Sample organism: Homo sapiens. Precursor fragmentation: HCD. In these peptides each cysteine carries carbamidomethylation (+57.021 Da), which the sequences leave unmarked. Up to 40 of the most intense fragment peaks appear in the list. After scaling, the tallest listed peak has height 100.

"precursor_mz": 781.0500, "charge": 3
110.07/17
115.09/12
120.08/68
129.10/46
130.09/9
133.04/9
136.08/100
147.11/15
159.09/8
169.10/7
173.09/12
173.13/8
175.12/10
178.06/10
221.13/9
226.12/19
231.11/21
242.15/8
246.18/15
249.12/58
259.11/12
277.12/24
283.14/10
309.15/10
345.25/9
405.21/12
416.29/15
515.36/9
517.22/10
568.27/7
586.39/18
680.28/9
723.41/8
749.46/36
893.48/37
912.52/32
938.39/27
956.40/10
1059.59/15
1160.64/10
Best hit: EFYGSKEDPQTFYYAVAVVK
Match confidence: almost certain
Mods: none | Formula: C111H157N23O33 | Mass error: -1.4 ppm | Source protein: Serotransferrin (TF, P02787) | Taxon: Homo sapiens | Precursor neutral mass: 2340.128 Da | Order taken from the database: E1-F2, Y3-D8, P9-Q10
Marked peaks:
120.08: immonium F
129.10: y1-H2O
130.09: y1-NH3
136.08: immonium Y
147.11: y1
173.13: y3++
226.12: int. PQ
242.15: int. AVA
246.18: y2
249.12: a2
259.11: b2-H2O
277.12: b2
345.25: y3
405.21: int. YAVA
416.29: y4
515.36: y5
586.39: y6
749.46: y7
912.52: y8
938.39: b8-H2O
956.40: b8
1059.59: y9
1160.64: y10